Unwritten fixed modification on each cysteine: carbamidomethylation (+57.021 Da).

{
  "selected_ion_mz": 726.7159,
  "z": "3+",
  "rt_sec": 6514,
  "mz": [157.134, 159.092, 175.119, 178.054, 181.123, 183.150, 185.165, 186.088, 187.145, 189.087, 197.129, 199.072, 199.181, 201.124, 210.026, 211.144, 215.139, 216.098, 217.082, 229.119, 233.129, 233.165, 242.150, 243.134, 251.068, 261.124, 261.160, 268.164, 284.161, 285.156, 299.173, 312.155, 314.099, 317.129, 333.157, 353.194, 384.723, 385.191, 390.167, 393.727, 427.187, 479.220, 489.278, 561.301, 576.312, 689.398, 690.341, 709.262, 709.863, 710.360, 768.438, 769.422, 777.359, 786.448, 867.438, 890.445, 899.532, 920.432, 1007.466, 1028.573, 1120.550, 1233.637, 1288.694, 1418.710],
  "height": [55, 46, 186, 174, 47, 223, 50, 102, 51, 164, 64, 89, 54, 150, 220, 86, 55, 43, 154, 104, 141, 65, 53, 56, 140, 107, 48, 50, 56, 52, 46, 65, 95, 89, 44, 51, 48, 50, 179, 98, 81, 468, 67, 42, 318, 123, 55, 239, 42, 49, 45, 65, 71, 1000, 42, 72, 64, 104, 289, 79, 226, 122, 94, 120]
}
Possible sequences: {"MGQFIAELPYEIPLSTVNR": "confident"}
Calculated mass: 2177.1191 Da
Precursor error: +3.1 ppm
Explained intensity: 35%
Bonds covered: 10 of 18
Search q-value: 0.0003
Observed mass: 2177.126 Da
Fragment annotation: y1 at 175.12 | b3 at 317.13 | internal-GQF at 333.16 | y7-H2O++ at 384.72 | internal-PYE at 390.17 | y7++ at 393.73 | y4 at 489.28 | y5 at 576.31 | y6 at 689.40 | y7-H2O at 768.44 | y7-NH3 at 769.42 | b7 at 777.36 | y7 at 786.45 | b8 at 890.45 | y8 at 899.53 | y9 at 1028.57 | y11 at 1288.69

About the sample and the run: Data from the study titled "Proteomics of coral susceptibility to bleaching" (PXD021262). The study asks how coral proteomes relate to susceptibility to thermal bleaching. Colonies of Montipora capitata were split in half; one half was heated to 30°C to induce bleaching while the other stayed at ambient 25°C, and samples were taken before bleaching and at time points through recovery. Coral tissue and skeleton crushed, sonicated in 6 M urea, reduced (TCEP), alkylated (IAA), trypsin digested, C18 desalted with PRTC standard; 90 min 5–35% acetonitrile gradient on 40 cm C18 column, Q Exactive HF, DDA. Conditions of this sample: organism: Montipora capitata; material: coral tissue and skeletal matrix. Peptides were generated by digestion with trypsin. Fragmentation | HCD.